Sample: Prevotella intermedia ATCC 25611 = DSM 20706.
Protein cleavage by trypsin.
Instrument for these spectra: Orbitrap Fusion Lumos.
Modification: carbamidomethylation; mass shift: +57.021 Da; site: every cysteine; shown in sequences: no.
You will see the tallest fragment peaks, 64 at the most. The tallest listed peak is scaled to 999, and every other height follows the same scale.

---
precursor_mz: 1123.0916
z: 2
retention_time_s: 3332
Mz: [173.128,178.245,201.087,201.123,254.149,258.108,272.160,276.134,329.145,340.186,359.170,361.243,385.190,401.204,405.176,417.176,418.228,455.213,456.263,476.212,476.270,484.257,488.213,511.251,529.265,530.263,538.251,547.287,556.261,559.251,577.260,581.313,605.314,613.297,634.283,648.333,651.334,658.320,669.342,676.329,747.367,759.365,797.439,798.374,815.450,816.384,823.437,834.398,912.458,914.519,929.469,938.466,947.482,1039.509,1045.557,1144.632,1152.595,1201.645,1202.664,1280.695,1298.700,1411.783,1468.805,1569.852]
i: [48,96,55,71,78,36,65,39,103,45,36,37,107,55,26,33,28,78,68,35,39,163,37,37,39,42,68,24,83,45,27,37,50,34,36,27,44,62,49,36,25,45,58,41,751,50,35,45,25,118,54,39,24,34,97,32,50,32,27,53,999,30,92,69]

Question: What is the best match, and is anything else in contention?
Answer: TVAEQFTGIPGVMVPIEDTIK 0.99

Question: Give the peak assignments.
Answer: a2 at 173.128; internal AE at 201.087; b2 at 201.123; b3-H2O at 254.149; internal EQ at 258.108; b3 at 272.160; internal QF at 276.134; internal AEQ at 329.145; internal PIE at 340.186; y3 at 361.243; internal PGVM at 385.190; b4 at 401.204; internal EQF at 405.176; internal PIED at 455.213; internal AEQF at 476.212; y4 at 476.270; internal PGVMV at 484.257; b5-H2O at 511.251; b5 at 529.265; internal PIEDT at 556.261; internal PGVMVP at 581.313; y5 at 605.314; a6 at 648.333; b6-H2O at 658.320; internal PIEDTI at 669.342; b6 at 676.329; b7-H2O at 759.365; y7-H2O at 797.439; y7 at 815.450; b8-H2O at 816.384; b8 at 834.398; y8 at 914.519; b9-H2O at 929.469; b9 at 947.482; y9 at 1045.557; y10 at 1144.632; y11 at 1201.645; y12-H2O at 1280.695; y12 at 1298.700; y13 at 1411.783; y14 at 1468.805; y15 at 1569.852

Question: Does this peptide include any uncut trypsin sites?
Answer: No.

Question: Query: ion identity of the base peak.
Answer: The peak at m/z 1298.700 is y12: the last 12 residues (PGVMVPIEDTIK), charge 1+.

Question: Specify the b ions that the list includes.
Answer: b2, b3, b4, b5, b6, b8 and b9.

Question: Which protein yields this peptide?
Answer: ATP synthase subunit beta (atpD, A0A0H5B424), residues 448 to 468.